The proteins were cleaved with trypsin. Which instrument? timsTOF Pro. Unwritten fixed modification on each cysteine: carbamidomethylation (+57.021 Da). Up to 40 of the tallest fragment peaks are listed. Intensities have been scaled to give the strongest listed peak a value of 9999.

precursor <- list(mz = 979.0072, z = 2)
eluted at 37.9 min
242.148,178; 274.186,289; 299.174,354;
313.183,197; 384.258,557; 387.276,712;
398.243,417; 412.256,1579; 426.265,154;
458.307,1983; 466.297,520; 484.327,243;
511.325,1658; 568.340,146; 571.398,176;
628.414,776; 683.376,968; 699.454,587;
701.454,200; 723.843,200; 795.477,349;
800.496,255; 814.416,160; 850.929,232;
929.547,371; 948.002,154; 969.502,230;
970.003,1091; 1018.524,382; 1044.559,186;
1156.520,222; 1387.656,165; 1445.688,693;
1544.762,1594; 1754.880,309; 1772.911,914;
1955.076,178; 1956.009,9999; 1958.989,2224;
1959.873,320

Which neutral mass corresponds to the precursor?
Computed: 1956.000 Da. Method: (m/z − 1.00728) × 2.

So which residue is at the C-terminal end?
Arginine (R)

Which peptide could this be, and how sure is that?
ALAGVTGDNDDQTAGIAIVR - confident, 99%

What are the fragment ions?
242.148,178 int LAG; 274.186,289 y2; 299.174,354 ?;
313.183,197 b4; 384.258,557 a5; 387.276,712 y3;
398.243,417 ?; 412.256,1579 b5; 426.265,154 ?;
458.307,1983 y4; 466.297,520 ?; 484.327,243 ?;
511.325,1658 ?; 568.340,146 ?; 571.398,176 y5;
628.414,776 y6; 683.376,968 ?; 699.454,587 y7;
701.454,200 ?; 723.843,200 ?; 795.477,349 ?;
800.496,255 y8; 814.416,160 ?; 850.929,232 ?;
929.547,371 ?; 948.002,154 ?; 969.502,230 ?;
970.003,1091 parent-H2O++; 1018.524,382 ?; 1044.559,186 ?;
1156.520,222 ?; 1387.656,165 y13; 1445.688,693 ?;
1544.762,1594 ?; 1754.880,309 y18-H2O; 1772.911,914 y18;
1955.076,178 ?; 1956.009,9999 ?; 1958.989,2224 ?;
1959.873,320 ?

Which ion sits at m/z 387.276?
The peak at m/z 387.276 is y3: the last 3 residues (IVR), charge 1+.

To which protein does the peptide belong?
Chaperonin GroEL (groL, A0A290MVD2), residues 425 to 444.